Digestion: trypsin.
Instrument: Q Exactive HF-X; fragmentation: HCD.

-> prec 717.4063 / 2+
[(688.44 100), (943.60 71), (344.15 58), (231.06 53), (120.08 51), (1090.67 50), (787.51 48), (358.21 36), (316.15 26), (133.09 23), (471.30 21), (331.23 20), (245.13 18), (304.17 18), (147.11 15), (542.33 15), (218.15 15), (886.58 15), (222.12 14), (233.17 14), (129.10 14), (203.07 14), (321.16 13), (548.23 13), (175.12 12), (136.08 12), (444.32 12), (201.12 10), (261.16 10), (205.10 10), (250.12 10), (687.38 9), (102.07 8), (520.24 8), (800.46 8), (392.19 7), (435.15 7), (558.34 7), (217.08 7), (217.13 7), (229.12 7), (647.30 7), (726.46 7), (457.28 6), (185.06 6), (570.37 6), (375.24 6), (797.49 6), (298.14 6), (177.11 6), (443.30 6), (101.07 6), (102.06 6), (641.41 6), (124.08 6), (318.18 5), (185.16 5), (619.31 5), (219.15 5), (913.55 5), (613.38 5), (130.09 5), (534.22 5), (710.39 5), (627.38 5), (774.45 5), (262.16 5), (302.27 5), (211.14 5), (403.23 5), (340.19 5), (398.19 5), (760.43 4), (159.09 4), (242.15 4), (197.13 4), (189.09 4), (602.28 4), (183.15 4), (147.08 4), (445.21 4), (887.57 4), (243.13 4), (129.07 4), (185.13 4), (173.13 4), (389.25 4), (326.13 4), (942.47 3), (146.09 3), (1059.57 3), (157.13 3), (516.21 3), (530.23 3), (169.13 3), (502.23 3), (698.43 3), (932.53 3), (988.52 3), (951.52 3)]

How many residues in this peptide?
The peptide is 13 residues long.

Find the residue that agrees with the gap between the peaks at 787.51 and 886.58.
Observed difference: 99.07. Matching residue: valine (V). Residue mass: 99.07.

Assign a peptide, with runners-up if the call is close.
DDIFGVVPFLLAK
Probability: 99%

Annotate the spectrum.
147.11 is y1 | 218.15 is y2 | 331.23 is y3 | 444.32 is y4 | 688.44 is y6 | 787.51 is y7 | 886.58 is y8 | 943.60 is y9 | 1090.67 is y10 | 231.06 is b2 | 344.15 is b3 | 548.23 is b5 | 647.30 is b6 | 129.10 is y1-H2O | 130.09 is y1-NH3 | 201.12 is y2-NH3 | 326.13 is b3-H2O | 530.23 is b5-H2O | 203.07 is a2 | 316.15 is a3 | 520.24 is a5 | 619.31 is a6 | 157.13 is internal LA-CO | 169.13 is internal VP-CO | 185.13 is internal LA | 197.13 is internal VP | 205.10 is internal FG | 217.13 is internal PF-CO | 229.12 is internal DI | 233.17 is internal IF-CO | 245.13 is internal PF | 261.16 is internal IF | 304.17 is internal FGV | 318.18 is internal IFG | 358.21 is internal PFL | 403.23 is internal FGVV | 457.28 is internal VPFL | 471.30 is internal PFLL | 542.33 is internal PFLLA | 120.08 is immonium F

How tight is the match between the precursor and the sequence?
The computed m/z is 717.4056; the error is therefore +1.0 ppm.